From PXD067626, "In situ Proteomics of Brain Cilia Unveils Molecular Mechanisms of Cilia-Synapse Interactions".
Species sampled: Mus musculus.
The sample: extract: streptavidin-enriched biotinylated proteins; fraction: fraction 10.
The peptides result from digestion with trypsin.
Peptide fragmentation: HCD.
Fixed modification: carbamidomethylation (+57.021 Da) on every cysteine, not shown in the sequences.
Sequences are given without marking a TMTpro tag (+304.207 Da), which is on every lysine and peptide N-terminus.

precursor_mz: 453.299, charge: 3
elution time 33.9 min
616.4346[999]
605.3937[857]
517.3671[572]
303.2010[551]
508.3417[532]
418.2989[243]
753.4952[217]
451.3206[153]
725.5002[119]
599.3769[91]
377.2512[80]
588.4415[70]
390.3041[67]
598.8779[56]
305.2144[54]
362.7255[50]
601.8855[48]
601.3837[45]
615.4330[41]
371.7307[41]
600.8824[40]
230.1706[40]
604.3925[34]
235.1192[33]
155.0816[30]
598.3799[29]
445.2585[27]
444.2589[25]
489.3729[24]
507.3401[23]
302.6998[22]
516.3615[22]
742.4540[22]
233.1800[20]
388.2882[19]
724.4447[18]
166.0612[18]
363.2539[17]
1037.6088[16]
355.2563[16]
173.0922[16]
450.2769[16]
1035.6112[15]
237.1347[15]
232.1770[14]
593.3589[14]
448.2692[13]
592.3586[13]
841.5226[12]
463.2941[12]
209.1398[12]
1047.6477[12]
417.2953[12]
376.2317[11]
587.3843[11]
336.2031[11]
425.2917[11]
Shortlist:
#1 IVVHPGK	99%
PTMs: only the fixed ones
Formula: C51[13C]14H110N12[15N]4O14
Calculated mass: 1356.8739 Da
Share of listed intensity explained: 85%
Bond coverage: 6 of 6
From protein: Dihydropyrimidinase-related protein 5 (Dpysl5, Q9EQF6)
Residues: 498-504
Protein's organism: Mus musculus
Specificity: one end was not made by the enzyme
Residues whose order the peaks leave open: none
Fragment ions:
616.4346[999] = b3+
605.3937[857] = y3+
517.3671[572] = b2+
303.2010[551] = y3++
508.3417[532] = y2+
418.2989[243] = b1+
753.4952[217] = b4+
451.3206[153] = y1+
725.5002[119] = a4+
599.3769[91] = unknown
377.2512[80] = b4++
588.4415[70] = a3+
390.3041[67] = a1+
598.8779[56] = unknown
305.2144[54] = tag ion
362.7255[50] = unknown
601.8855[48] = unknown
601.3837[45] = unknown
615.4330[41] = unknown
371.7307[41] = y4++
600.8824[40] = unknown
230.1706[40] = unknown
604.3925[34] = unknown
235.1192[33] = internal-HP
155.0816[30] = internal-PG
598.3799[29] = unknown
445.2585[27] = unknown
444.2589[25] = unknown
489.3729[24] = a2+
507.3401[23] = unknown
302.6998[22] = unknown
516.3615[22] = unknown
742.4540[22] = y4+
233.1800[20] = unknown
388.2882[19] = unknown
724.4447[18] = y4-H2O+
166.0612[18] = unknown
363.2539[17] = unknown
1037.6088[16] = unknown
355.2563[16] = unknown
173.0922[16] = unknown
450.2769[16] = unknown
1035.6112[15] = unknown
237.1347[15] = internal-VH
232.1770[14] = unknown
593.3589[14] = unknown
448.2692[13] = unknown
592.3586[13] = unknown
841.5226[12] = y5+
463.2941[12] = unknown
209.1398[12] = internal-VH-CO
1047.6477[12] = unknown
417.2953[12] = unknown
376.2317[11] = unknown
587.3843[11] = y3-H2O+
336.2031[11] = internal-VVH
425.2917[11] = unknown